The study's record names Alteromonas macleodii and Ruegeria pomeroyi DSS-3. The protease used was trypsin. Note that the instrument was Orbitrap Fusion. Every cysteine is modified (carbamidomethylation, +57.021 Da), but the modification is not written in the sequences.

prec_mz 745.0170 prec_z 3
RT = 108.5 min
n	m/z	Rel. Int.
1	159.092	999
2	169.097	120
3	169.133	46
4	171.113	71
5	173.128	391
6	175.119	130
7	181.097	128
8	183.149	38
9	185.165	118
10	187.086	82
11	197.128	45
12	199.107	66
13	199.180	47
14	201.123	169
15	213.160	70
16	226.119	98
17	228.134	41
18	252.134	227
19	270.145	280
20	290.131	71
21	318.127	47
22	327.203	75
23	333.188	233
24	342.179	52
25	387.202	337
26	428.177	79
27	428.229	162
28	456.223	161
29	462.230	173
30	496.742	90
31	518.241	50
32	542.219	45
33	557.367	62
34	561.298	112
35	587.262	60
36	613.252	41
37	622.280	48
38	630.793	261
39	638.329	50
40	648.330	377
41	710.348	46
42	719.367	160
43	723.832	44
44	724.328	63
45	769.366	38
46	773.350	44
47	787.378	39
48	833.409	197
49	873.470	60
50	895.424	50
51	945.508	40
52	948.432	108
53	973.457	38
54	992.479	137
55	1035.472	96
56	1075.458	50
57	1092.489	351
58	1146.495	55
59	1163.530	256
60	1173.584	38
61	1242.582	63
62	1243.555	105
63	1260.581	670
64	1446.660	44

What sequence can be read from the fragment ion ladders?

Precursor m/z 745.0170, charge 3+, neutral mass 2232.029 Da.

y ions read from the C-terminal end; the starting point is water plus a proton (19.018):
y1 175.119: +156.101 = R
y3 333.188: +158.069 = a gap that could be A + S, or G + T
y4 462.230: +129.042 = E
y5 561.298: +99.068 = V
y6 648.330: +87.032 = S
y7 719.367: +71.037 = A
y8 833.409: +114.042 = N
y9 948.432: +115.023 = D
y10 1035.472: +87.040 = S
y11 1092.489: +57.017 = G
y12 1163.530: +71.041 = A
y13 1260.581: +97.051 = P
y14 1446.660: +186.079 = W
Between the last y ion and the whole peptide (MH+): 786.38 = a gap (residues unknown)

Reading the b ions from the N-terminus, with a proton (1.007) as the start:
b2 201.123: +200.116 = a gap that could be L/I + S, or T + V
b3 387.202: +186.079 = W
b4 518.241: +131.039 = M
b ion 787.378: +269.137 = a gap (residues unknown)
b ion 973.457: +186.079 = W

What the steps support is <gap 200.116>WM<gap 269.137>WPAGSDNASVE<gap 158.069>R; they leave the rest open.

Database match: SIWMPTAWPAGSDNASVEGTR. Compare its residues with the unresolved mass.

Gap 200.116 -> SI (200.116)
Gap 269.137 -> PTA (269.138)
Gap 158.069 -> GT (158.069)
Peptide mass: 2232.027 Da (calculated).

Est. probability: 99%
Assignments: y1 (175.119), y3 (333.188), y4 (462.230), y5 (561.298), y6 (648.330), y7 (719.367), y8 (833.409), y9 (948.432), y10 (1035.472), y11 (1092.489), y12 (1163.530), y13 (1260.581), y13++ (630.793), y14 (1446.660), y14++ (723.832), b2 (201.123), b3 (387.202), b4 (518.241), b7 (787.378), b8 (973.457), y11-NH3 (1075.458), y12-NH3 (1146.495), y13-NH3 (1243.555), y13-NH3++ (622.280), b7-H2O (769.366), a2 (173.128), internal PA (169.097), internal PT-CO (171.113), internal PT-H2O (181.097), internal PT (199.107), internal PAG (226.119), internal PTA-H2O (252.134), internal PTA (270.145), internal WM-CO (290.131), internal WM (318.127), internal PAGSD (428.177), internal PTAW (456.223), internal PAGSDN (542.219), Imm-W (159.092), y14++ M+1 (724.328)